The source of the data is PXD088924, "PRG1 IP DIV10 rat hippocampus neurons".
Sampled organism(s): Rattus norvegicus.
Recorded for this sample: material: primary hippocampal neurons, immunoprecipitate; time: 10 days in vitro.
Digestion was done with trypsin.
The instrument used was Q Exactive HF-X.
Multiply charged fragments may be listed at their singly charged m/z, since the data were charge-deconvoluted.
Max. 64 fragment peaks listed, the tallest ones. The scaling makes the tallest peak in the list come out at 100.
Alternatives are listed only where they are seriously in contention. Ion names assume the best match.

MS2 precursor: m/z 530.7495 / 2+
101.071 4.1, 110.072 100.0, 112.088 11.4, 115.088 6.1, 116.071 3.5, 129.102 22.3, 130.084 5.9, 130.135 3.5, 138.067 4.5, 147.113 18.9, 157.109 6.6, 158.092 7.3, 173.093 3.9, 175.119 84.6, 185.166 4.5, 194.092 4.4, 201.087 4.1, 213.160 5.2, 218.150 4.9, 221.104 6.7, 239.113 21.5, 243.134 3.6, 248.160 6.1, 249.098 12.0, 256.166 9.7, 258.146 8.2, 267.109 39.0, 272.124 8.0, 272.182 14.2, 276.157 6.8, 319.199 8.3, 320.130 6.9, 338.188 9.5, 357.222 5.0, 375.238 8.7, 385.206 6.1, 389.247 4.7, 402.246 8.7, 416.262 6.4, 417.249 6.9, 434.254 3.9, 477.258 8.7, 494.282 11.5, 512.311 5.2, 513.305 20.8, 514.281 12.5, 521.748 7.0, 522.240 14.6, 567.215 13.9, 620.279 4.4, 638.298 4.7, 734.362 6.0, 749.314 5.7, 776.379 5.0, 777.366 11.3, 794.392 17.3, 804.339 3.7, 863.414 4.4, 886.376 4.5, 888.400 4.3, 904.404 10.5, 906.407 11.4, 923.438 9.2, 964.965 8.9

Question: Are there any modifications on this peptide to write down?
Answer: None to report.

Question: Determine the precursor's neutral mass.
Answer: Using (m/z − 1.00728) × 2, the mass is 1059.484 Da.

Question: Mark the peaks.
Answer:
ion	m/z
immonium H	110.072
y1	175.119
b2	267.109
a2	239.113
y6	794.392
prec-NH3++	522.240
b5	567.215
b2-H2O	249.098
y3	494.282
y7-NH3	906.407
immonium R-NH3	112.088
y6-NH3	777.366
y7	923.438
y3-NH3	477.258
y1-NH3	158.092
prec-H2O++	521.748
y1-H2O	157.109
y6-H2O	776.379
b7	886.376
internal-EA	201.087
internal-EA-CO	173.093

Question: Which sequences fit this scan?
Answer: HEANDYRR (almost certain)

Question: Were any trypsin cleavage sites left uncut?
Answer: 1 altogether: after R7.

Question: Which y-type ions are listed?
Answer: y1, y3, y6 and y7.